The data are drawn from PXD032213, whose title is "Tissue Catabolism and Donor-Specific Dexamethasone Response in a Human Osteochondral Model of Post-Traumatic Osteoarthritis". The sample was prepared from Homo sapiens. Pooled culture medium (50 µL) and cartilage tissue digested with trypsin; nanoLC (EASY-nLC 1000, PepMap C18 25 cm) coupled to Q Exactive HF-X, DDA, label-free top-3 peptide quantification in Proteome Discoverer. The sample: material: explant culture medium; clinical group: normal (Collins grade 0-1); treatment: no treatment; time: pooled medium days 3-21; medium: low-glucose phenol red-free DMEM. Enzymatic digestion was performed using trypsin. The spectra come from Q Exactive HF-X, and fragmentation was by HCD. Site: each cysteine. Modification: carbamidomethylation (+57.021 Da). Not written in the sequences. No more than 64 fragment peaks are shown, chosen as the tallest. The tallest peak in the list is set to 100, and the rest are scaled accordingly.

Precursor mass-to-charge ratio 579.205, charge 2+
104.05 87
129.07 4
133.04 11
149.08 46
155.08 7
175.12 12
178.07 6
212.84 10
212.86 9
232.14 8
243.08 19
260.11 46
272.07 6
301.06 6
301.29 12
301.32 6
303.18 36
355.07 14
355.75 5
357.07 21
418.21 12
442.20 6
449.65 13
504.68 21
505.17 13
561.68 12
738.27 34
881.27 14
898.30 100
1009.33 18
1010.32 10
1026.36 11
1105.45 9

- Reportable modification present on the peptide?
  No, there is none to report.

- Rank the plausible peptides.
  {"MQCCCDAGR": "almost certain, 99%"}

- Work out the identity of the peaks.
  y1 = 175.12, y2 = 232.14, y3 = 303.18, y4 = 418.21, y6 = 738.27, y7 = 898.30, y7^2+ = 449.65, y8 = 1026.36, b2 = 260.11, y7-NH3 = 881.27, y8-NH3 = 1009.33, y8-H2O^2+ = 504.68, y8-NH3^2+ = 505.17, b2-NH3 = 243.08, internal-AG = 129.07, M immonium = 104.05, C(cam) immonium = 133.04, y8-NH3 isotope = 1010.32

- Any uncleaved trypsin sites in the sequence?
  Zero.

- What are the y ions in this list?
  y1, y2, y3, y4, y6, y7 and y8.